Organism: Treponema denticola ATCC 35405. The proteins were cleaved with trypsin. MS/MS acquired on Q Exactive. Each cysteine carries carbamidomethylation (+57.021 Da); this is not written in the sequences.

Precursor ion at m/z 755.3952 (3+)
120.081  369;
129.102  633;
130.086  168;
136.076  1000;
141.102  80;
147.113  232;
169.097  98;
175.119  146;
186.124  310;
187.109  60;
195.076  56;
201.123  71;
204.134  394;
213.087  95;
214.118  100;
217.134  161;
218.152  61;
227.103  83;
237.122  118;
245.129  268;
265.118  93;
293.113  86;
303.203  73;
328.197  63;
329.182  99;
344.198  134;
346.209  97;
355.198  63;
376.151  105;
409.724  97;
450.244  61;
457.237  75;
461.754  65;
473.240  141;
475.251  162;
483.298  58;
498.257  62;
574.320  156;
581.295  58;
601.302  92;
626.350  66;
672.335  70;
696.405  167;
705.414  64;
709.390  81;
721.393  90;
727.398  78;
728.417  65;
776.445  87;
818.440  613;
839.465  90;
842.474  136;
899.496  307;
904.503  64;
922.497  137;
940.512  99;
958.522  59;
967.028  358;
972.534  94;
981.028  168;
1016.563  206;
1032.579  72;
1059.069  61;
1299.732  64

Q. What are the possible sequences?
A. NVKPASVE[Methyl]TYETLPFVEQAK 0.90

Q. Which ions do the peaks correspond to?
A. 136.076 -> Imm-Y | 129.102 -> y1-H2O | 818.440 -> y7 | 120.081 -> Imm-F | 186.124 -> a2 | 245.129 -> PF internal | 147.113 -> y1 | 130.086 -> y1-NH3 | 696.405 -> b7 | 475.251 -> y4 | 217.134 -> PF-CO internal | 574.320 -> y5 | 473.240 -> PFVE internal | 922.497 -> b9-H2O | 344.198 -> PFV internal | 237.122 -> TY-CO internal | 214.118 -> b2 | 940.512 -> b9 | 329.182 -> y3-NH3 | 169.097 -> PA internal | 409.724 -> y7++ | 346.209 -> y3 | 265.118 -> TY internal | 601.302 -> PFVEQ internal | 721.393 -> y6 | 839.465 -> b8 | 293.113 -> YE internal | 141.102 -> PA-CO internal | 457.237 -> y4-H2O | 1032.579 -> y9 | 201.123 -> y2-NH3 | 672.335 -> PFVEQA internal | 461.754 -> b9-H2O++ | 328.197 -> y3-H2O | 355.198 -> PASV internal | 498.257 -> PASVE[Methyl] internal | 218.152 -> y2 | 187.109 -> SV internal

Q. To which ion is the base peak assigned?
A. m/z 136.076 = Imm-Y; the immonium ion of tyrosine.

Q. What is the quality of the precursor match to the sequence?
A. theoretical_mz=755.3985; error=-4.3 ppm.

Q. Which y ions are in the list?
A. y1, y2, y3, y4, y5, y6, y7 and y9.